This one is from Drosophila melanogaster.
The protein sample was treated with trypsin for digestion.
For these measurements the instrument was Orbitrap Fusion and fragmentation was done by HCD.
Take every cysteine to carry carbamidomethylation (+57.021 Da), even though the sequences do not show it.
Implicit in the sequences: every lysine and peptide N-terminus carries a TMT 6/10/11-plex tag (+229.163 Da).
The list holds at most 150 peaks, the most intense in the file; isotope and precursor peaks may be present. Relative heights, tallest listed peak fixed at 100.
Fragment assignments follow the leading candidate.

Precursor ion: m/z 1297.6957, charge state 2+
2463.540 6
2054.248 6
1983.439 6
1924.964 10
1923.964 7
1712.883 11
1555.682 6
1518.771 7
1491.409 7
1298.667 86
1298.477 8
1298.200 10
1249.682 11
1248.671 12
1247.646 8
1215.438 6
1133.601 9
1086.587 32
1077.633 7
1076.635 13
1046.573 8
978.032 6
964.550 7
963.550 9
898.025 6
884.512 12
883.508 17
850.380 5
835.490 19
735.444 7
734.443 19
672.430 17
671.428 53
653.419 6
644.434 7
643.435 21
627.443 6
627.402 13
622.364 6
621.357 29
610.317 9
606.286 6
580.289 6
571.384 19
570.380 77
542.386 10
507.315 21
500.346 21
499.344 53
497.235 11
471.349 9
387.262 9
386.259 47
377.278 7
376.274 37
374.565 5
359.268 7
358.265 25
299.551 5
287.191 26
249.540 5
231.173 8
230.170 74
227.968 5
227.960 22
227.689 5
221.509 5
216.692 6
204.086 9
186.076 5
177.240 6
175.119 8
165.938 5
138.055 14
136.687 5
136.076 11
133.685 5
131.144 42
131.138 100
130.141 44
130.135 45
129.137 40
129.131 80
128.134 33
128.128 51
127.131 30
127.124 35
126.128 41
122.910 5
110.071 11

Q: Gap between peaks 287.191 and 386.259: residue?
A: A difference of 99.068 is observed; it matches valine (V), residue mass 99.068.

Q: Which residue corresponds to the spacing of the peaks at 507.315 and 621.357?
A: The observed gap, 114.042, agrees with the residue mass of asparagine (N), 114.043.

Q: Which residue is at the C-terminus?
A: It is lysine (K).

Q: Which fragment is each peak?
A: y1 +K (376.274), y2 +M (507.315), y3 +N (621.357), y4 +L (734.443), y5 +T (835.490), y6 +Q (963.550), y7 +L (1076.635), y9 +GD (1248.671), y15 (1923.964), b1 +G (287.191), b2 +V (386.259), b3 +L (499.344), b4 +A (570.380), b5 +T (671.428), b7 +PD (883.508), b8 +Y (1046.573), b9 +S (1133.601), b10 +N (1247.646), b13 +VGD (1518.771), b5-H2O (653.419), a2 (358.265), a3 (471.349), a4 (542.386), a5 (643.435), immonium Y (136.076), intact tag (230.170), reporter ion (126.128), reporter ion (127.124), reporter ion (127.131), reporter ion (128.128), reporter ion (128.134), reporter ion (129.131), reporter ion (129.137), reporter ion (130.135), reporter ion (130.141), reporter ion (131.138), reporter ion (131.144), intact tag isotope (231.173), a2 isotope (359.268), y1 isotope (377.278), b2 isotope (387.262), b3 isotope (500.346), b4 isotope (571.384), y3 isotope (622.364), a5 isotope (644.434), b5 isotope (672.430), y4 isotope (735.444), b7 isotope (884.512), y6 isotope (964.550), y7 isotope (1077.633), y9 isotope (1249.682), y15 isotope (1924.964)

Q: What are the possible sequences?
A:
- GVLATPDYSNVGDLQTLNMK, 0.99

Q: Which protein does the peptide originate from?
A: Isocitric dehydrogenase subunit beta (Idh3b, Q9VD58), residues 101 to 120.

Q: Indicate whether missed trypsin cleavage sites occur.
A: No missed cleavages.

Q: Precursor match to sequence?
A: Using the theoretical m/z of 1297.6986, one obtains an error of -2.3 ppm.

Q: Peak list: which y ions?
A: y1, y2, y3, y4, y5, y6, y7, y9 and y15.